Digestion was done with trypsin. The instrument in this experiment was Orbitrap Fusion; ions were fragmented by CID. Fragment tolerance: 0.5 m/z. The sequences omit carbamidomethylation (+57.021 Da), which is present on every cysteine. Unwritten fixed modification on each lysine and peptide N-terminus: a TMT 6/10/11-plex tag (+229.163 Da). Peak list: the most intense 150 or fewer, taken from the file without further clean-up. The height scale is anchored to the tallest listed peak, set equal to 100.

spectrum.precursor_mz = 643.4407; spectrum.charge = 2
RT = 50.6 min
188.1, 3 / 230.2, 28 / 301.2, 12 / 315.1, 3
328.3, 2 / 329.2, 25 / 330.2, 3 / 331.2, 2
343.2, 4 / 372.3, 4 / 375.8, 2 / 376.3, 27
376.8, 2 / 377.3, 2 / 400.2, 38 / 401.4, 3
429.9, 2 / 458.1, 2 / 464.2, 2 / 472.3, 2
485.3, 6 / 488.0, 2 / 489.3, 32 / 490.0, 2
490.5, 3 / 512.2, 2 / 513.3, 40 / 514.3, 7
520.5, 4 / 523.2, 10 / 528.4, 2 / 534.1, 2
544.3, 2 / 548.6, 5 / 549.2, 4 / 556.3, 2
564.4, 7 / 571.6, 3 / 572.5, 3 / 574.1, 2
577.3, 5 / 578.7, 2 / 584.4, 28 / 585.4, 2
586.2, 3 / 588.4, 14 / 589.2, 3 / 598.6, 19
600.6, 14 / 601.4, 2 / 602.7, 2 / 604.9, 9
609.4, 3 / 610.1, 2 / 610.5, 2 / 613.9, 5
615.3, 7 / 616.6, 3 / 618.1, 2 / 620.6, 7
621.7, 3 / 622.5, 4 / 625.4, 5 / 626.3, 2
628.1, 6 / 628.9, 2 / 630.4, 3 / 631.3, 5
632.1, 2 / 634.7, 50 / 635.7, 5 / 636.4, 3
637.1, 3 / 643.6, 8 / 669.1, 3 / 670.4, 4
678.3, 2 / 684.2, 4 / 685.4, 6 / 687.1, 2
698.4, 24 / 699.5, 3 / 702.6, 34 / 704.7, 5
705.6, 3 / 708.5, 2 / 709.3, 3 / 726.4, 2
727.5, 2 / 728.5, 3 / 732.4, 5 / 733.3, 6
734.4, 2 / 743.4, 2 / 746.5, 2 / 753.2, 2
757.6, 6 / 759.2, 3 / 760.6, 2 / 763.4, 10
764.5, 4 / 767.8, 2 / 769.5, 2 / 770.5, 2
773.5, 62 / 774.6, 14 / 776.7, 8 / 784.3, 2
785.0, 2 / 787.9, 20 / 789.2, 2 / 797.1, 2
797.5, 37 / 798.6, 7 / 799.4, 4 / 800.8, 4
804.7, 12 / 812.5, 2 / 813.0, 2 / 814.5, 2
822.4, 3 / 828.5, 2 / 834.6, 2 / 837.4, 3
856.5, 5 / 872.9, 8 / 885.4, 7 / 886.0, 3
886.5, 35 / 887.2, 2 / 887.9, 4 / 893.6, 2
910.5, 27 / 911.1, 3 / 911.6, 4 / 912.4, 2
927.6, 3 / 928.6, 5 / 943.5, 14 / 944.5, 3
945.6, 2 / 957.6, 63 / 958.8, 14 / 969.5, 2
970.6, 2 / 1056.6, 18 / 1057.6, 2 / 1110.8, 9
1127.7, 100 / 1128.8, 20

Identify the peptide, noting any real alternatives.
VAIANVLK
Match confidence: secure

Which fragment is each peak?
376.3 y1 | 489.3 y2 | 588.4 y3 | 702.6 y4 | 773.5 y5 | 886.5 y6 | 957.6 y7 | 329.2 b1 | 400.2 b2 | 513.3 b3 | 584.4 b4 | 698.4 b5 | 797.5 b6 | 910.5 b7 | 685.4 y4-NH3 | 301.2 a1 | 372.3 a2 | 485.3 a3 | 634.7 p-H2O²⁺ | 401.4 b2 isotope | 514.3 b3 isotope | 585.4 b4 isotope | 589.2 y3 isotope | 699.5 b5 isotope | 774.6 y5 isotope | 798.6 b6 isotope | 958.8 y7 isotope

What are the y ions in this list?
y1, y2, y3, y4, y5, y6 and y7.

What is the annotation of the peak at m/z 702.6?
m/z 702.6 represents y4, namely the last 4 residues (NVLK), charge 1+.